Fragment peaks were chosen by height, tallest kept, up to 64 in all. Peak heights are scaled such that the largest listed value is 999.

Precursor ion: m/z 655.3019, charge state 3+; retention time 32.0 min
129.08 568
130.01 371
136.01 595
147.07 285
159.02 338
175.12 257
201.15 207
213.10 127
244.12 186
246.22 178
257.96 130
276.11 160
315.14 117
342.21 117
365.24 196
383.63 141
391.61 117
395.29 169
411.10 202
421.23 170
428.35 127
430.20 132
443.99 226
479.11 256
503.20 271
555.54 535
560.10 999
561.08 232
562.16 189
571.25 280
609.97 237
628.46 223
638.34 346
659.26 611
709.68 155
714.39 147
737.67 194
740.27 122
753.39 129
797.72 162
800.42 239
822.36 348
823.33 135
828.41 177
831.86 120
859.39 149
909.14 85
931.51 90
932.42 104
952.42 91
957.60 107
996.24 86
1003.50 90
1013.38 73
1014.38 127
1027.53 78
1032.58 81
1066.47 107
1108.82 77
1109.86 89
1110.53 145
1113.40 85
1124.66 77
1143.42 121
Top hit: EQGESKEAGPTGCEEVSVK
Match probability: 0.80
Competing matches: NAHSATTWSGQYVGGAEAR with an M+1 precursor 0.10
Measured neutral mass: 1962.884 Da
Fragment assignments under the best match:
m/z 129.08: y1-H2O
m/z 147.07: y1
m/z 246.22: y2
m/z 257.96: b2
m/z 315.14: b3 or y3-H2O
m/z 430.20: b8++
m/z 443.99: b4
m/z 659.26: b6
m/z 859.39: b8
m/z 1013.38: b10

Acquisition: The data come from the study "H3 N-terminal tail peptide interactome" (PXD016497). The analysed material came from Xenopus laevis. Conditions of this sample: material: egg extract; extract: biotinylated H3.3 N-terminal tail peptide pull-down, streptavidin beads. Digestion protease: trypsin. Precursors were fragmented using HCD; instrument: Orbitrap Fusion. The fragment scans are low resolution (about ±0.5 m/z).